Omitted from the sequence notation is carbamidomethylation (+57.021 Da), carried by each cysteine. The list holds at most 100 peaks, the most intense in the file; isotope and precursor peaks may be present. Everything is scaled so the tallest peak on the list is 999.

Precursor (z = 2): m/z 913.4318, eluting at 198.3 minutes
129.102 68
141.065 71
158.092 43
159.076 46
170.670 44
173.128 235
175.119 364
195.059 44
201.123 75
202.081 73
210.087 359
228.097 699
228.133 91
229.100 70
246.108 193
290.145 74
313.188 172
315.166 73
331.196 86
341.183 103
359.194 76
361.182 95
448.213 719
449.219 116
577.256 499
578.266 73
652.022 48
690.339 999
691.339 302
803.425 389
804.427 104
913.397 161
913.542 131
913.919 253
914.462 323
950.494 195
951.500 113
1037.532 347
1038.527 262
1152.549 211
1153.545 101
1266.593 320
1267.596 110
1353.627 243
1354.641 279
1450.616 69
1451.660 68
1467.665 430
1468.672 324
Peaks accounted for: 175.119 y1 +R, 290.145 y2 +D, 361.182 y3 +A, 448.213 y4 +S, 577.256 y5 +E, 690.339 y6 +L, 803.425 y7 +I, 950.494 y8 +F, 1037.532 y9 +S, 1152.549 y10 +D, 1266.593 y11 +N, 1353.627 y12 +S, 1467.665 y13 +N, 159.076 b2 +AS, 246.108 b3 +S, 359.194 b4 +L, 158.092 y1-NH3, 141.065 b2-H2O, 228.097 b3-H2O, 341.183 b4-H2O, 331.196 a4, 173.128 internal SL-CO, 201.123 internal SL, 202.081 internal NS, 228.133 internal LN, 315.166 internal SLN, 229.100 b3-H2O iso1, 449.219 y4 iso1, 691.339 y6 iso1, 804.427 y7 iso1, 951.500 y8 iso1, 1038.527 y9 iso1, 1153.545 y10 iso1, 1267.596 y11 iso1, 1354.641 y12 iso1, 1468.672 y13 iso1
Likeliest peptide: ASSLNSNDSFILESADR, 0.99
PTMs: none; Chemical formula: C75H120N22O31; Theoretical neutral mass: 1824.8490 Da; Bonds covered: 15 of 16; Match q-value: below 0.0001; Residues whose order the peaks leave open: A1-S2

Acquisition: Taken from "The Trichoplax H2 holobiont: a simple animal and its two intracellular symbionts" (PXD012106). The sample was prepared from Trichoplax sp. H2. Sample conditions: material: whole animals. The peptides result from digestion with trypsin. MS2 spectra: HCD, acquired on Q Exactive.